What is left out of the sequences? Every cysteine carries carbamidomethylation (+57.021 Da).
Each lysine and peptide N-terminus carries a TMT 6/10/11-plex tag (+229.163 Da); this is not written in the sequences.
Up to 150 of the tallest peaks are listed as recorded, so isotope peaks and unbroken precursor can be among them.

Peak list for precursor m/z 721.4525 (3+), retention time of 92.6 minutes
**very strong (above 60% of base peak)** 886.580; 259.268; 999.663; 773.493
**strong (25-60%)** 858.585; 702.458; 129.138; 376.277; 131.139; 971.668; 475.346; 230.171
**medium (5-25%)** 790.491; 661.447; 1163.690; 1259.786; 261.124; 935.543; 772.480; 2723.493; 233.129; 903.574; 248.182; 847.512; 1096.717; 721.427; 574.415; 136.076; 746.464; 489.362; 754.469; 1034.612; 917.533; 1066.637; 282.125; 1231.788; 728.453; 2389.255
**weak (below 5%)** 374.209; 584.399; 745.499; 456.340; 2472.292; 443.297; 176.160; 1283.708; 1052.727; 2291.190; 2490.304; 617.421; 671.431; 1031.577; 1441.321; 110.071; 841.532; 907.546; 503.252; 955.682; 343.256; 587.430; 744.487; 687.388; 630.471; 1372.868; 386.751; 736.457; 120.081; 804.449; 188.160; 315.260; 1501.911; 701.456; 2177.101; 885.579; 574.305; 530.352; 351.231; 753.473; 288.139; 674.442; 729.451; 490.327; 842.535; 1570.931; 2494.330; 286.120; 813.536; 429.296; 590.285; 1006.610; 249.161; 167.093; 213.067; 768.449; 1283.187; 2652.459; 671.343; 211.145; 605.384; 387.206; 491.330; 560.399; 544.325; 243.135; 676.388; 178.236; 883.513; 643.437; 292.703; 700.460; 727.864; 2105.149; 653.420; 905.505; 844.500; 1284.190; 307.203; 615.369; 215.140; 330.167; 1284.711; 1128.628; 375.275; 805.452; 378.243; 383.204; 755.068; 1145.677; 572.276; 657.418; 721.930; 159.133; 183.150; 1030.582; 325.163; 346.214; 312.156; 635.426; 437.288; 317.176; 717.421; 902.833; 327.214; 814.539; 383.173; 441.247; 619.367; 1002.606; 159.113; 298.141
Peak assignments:
reporter ion: 129.138
reporter ion: 131.139
imm. Y: 136.076
internal IP-CO: 183.150
internal IP: 211.145
internal IE-CO: 215.140
intact tag: 230.171
internal PY-CO: 233.129
internal IE: 243.135
internal PY: 261.124
internal IES-H2O: 312.156
internal IES: 330.167
internal IPY: 374.209
y1: 376.277
b3-H2O++: 378.243
y2: 475.346
internal PYIE: 503.252
y3: 574.415
b1: 587.430
internal PYIES: 590.285
y4-H2O: 643.437
y4: 661.447
b2: 702.458
a3: 745.499
y5-H2O: 772.480
b3: 773.493
y5: 790.491
a4: 858.585
b4: 886.580
y6: 903.574
a5: 971.668
b5: 999.663
y7: 1066.637
b6: 1096.717
y8-H2O: 1145.677
y8: 1163.690
a7: 1231.788
b7: 1259.786
b8: 1372.868
b9: 1501.911
b10-H2O: 1570.931
Call: KDALIPYIESVVK, almost certain, 99%
Elemental formula: C93[13C]12H175N18[15N]3O26 | Calculated monoisotopic mass: 2161.3331 Da | Error: +1.2 ppm | Matched intensity: 66% | Bond coverage: 12 of 12 | From protein: Ribosome maturation factor RimM (rimM, O31740) | Position in protein: 142-154 | Precursor neutral mass: 2161.336 Da

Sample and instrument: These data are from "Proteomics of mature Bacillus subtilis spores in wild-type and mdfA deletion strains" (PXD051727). The sample material stems from Bacillus subtilis PY79. Conditions of this sample: strain: PY79; material: mature spores; extract: high pH reversed-phase peptide fraction; fraction: 7. Protein cleavage by trypsin. The peptides were measured on Orbitrap Fusion.